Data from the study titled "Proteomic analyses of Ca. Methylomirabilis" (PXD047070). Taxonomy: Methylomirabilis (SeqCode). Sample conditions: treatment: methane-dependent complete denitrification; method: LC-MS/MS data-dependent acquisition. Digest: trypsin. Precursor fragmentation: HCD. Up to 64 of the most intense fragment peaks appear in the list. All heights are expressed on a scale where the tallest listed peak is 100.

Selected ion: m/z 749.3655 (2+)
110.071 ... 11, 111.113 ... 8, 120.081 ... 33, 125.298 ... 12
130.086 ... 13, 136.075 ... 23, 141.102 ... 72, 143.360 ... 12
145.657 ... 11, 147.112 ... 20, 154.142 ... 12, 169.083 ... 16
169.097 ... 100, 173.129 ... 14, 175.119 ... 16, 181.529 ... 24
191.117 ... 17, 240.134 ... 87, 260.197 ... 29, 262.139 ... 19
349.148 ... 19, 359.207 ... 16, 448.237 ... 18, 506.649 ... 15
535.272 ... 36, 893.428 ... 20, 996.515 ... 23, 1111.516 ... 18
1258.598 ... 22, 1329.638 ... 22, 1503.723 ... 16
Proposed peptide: PAAFDYANLSSVDK
Reliability: near certain
Mods: none
Molecular formula: C67H100N16O23
Residues whose order the peaks leave open: P1-A2, Y6-L9, S11-V12
Peak labels: 120.081 (imm. F); 130.086 (y1-NH3); 136.075 (imm. Y); 141.102 (a2); 147.112 (y1); 169.097 (b2); 240.134 (b3); 262.139 (y2); 349.148 (internal YAN); 448.237 (y4); 535.272 (y5); 996.515 (y9); 1111.516 (y10); 1258.598 (y11); 1329.638 (y12)